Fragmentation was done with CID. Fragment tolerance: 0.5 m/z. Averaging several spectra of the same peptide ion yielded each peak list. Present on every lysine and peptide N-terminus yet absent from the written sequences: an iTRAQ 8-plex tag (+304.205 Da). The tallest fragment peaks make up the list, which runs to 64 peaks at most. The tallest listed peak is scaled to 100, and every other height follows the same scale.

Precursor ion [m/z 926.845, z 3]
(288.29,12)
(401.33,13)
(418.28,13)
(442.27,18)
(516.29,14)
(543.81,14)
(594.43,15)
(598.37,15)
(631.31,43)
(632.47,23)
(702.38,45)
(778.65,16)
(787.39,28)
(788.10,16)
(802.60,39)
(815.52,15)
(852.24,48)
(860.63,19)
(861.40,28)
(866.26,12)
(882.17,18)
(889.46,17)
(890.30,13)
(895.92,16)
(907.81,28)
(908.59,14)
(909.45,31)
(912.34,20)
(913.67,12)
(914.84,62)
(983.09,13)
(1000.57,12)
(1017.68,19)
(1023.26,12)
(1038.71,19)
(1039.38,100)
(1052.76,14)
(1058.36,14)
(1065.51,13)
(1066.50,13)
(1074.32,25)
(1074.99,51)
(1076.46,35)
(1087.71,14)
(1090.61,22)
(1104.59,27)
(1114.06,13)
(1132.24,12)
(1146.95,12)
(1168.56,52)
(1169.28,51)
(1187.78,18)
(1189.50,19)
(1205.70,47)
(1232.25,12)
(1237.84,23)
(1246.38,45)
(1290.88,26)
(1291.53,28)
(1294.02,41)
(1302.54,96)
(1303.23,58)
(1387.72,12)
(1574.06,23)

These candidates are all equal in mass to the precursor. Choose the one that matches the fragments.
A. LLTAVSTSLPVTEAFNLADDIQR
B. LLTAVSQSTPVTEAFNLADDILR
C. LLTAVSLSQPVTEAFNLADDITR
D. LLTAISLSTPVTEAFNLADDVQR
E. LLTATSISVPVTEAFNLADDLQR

Result: B, LLTAVSQSTPVTEAFNLADDILR.

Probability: 0.99
Fragment assignments: 1039.38 [b_17^2+] | 1302.54 [b_22^2+ or b_10] | 1074.99 [b_18^2+] | 852.24 [b_14^2+] | 1205.70 [b_9] | 702.38 [y_6] | 1246.38 [b_21^2+] | 631.31 [y_5] | 1294.02 [b_22-H2O^2+] | 802.60 [b_5] | 1076.46 [y_9] | 787.39 [y_14^2+] | 1104.59 [b_8] | 1074.32 [y_20^2+] | 1189.50 [b_20^2+] | 1017.68 [b_7] | 1038.71 [y_19^2+] | 1187.78 [b_9-H2O] | 889.46 [b_6] | 815.52 [y_7] | 516.29 [y_4] | 1087.71 [b_8-NH3] | 418.28 [b_1] | 401.33 [y_3] | 890.30 [b_6 M+1] | 1000.57 [b_7-NH3] | 288.29 [y_2] | 1132.24 [b_19^2+]